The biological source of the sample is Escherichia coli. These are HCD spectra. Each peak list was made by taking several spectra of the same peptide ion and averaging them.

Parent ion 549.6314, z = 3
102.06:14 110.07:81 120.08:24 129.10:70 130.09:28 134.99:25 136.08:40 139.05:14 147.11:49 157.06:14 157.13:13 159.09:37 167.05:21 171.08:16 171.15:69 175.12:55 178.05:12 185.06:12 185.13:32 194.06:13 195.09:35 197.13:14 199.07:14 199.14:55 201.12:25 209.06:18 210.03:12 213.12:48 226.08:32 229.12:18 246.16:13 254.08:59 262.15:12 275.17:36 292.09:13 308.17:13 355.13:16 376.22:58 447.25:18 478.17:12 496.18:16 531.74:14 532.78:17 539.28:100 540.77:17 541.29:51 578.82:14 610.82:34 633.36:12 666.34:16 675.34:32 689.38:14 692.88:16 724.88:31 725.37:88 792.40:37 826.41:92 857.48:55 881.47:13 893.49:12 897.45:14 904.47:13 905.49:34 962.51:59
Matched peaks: 110.07: imm. H, 171.15: a2, 175.12: y1, 199.14: b2, 610.82: y11++, 675.34: y12++, 724.88: y13++, 532.78: y9++, 692.88: y13-CH4SO++, 666.34: y12-H2O++, 102.06: imm. E, 578.82: y11-CH4SO++, 246.16: y2, 893.49: y7, 633.36: y5
Best hit: VVVEGVGNLM(+15.99)HHIAR
Reliability: confident, 99%
Molecular formula: C71H119N23O20S
Monoisotopic mass: 1645.8722 Da
Cleavages seen: 8 of 14
Taxon: Escherichia coli